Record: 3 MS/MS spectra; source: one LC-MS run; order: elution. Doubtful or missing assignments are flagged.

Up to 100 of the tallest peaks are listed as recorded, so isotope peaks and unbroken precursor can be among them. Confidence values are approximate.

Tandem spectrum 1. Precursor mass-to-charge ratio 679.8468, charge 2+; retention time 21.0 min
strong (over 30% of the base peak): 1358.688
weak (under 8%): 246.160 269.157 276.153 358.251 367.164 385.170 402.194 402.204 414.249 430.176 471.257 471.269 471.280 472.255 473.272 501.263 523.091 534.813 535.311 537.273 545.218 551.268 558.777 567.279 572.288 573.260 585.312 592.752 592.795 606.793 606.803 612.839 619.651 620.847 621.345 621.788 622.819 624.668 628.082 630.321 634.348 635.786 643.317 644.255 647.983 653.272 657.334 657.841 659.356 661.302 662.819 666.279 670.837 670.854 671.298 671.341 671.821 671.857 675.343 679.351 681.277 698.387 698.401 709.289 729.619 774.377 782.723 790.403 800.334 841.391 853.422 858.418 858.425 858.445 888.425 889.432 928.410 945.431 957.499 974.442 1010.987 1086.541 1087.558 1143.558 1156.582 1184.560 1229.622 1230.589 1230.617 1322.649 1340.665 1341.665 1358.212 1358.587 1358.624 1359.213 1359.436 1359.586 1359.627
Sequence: KSGEVC(+57.02)LNGPAAR
Conf.: 90%
Modified residues: carbamidomethylation on C6 | Chemical formula: C55H95N19O19S | Calculated monoisotopic mass: 1357.6772 Da | Precursor mass error: +1.3 ppm | Matched intensity: 79% | Cleavages seen: 11 of 12 | Protein: Aspartate 1-decarboxylase (panD, A0A3M7THE7) | Position in protein: 65-77 | Stretches of unproven order: P10-A11
Identified fragments: y2 246.16 | b4-NH3 385.17 | b4 402.20 | y4 414.25 | y5 471.27 | a5 473.27 | b5 501.26 | y11 2+ 572.29 | y6 585.31 | b12 2+ 592.80 | y12-H2O 2+ 606.79 | b6 661.30 | precursor-H2O 2+ 670.84 | precursor-H2O 2+ isotope 671.34 | y7 698.40 | b7 774.38 | y8-NH3 841.39 | y8 858.43 | b8 888.43 | b8 isotope 889.43 | b9-NH3 928.41 | y9 957.50 | y10 1086.54 | y11 1143.56 | a12 1156.58 | b12 1184.56 | y12 1230.59 | precursor 1358.69

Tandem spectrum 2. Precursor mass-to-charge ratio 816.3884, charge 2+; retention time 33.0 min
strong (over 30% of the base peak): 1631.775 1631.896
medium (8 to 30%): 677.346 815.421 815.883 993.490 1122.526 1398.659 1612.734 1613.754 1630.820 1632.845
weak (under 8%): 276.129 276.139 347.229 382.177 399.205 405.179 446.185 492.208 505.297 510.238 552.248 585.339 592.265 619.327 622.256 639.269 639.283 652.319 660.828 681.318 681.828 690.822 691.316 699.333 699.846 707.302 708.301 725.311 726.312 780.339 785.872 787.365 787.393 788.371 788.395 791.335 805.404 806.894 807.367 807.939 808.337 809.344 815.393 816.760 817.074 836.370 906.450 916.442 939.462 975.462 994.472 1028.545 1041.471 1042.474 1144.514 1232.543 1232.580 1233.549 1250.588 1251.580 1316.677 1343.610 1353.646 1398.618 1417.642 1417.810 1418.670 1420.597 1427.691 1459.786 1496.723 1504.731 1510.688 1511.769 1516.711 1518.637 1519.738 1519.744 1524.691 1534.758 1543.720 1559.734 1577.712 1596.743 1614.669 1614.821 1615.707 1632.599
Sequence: SFFQESTQGDSAISK
Conf.: 99%
Modified residues: none | Chemical formula: C70H106N18O27 | Calculated monoisotopic mass: 1630.7475 Da | Precursor mass error: +9.0 ppm | Matched intensity: 23% | Cleavages seen: 10 of 14 | Stretches of unproven order: S1-F2, G9-D10, S11-A12, S14-K15
Identified fragments: y3 347.23 | b3 382.18 | internal FQE 405.18 | internal FQES 492.21 | y5 505.30 | b4 510.24 | internal FFQE 552.25 | b5-NH3 622.26 | b5 639.28 | y7 677.35 | y13-NH3 2+ 690.82 | y13 2+ 699.33 | y8-H2O 787.39 | y8-H2O isotope 788.40 | y8 805.40 | precursor-H2O 2+ 807.37 | y9 906.45 | y10-H2O 975.46 | y10 993.49 | y11 1122.53 | y12-H2O 1232.58 | y12 1250.59 | b13 1398.62

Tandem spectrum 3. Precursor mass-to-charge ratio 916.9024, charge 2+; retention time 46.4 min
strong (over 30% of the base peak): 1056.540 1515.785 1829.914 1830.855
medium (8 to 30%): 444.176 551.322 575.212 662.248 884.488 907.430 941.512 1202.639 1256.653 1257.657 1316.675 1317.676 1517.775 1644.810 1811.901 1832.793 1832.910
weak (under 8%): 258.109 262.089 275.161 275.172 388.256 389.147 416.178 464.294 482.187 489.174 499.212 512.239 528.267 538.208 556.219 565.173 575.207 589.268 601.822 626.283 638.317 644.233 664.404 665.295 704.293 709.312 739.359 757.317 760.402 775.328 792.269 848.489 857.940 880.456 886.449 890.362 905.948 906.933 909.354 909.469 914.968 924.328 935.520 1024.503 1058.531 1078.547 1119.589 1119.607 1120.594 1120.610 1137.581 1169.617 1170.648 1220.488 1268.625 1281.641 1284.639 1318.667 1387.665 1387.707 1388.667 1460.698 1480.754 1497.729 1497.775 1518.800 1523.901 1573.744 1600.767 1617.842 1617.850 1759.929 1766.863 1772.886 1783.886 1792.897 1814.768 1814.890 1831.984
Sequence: M(+15.99)NDGMMLDGLTDVYNK
Conf.: 45%
Alternatives: MNDGM(+15.99)MLDGLTDVYNK (prob. 45%)
Localization is not certain.
Identified fragments for the leading candidate: b2 262.09 | b5 565.17 | y5 638.32 | y6 739.36 | b7-NH3 792.27 | y8 909.47 | b8 924.33 | y9 1024.50 | y10 1137.58 | y11 1268.63 | precursor 1832.79
Probably co-isolated: GEADAMSLDGGYLYIAGK, charge 2, m/z 915.93; its peaks: b3 258.11 | y3 275.17 | y4 388.26 | b5 444.18 | y5 551.32 | b6 575.21 | b7 662.25 | y6 664.40 | b8 775.33 | y8 884.49 | b9 890.36 | y9 941.51 | y10 1056.54 | y11 1169.62 | y12 1256.65

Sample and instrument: The sample under study is from Chryseobacterium nematophagum. Cleavage enzyme: trypsin. Spectrometer: timsTOF HT.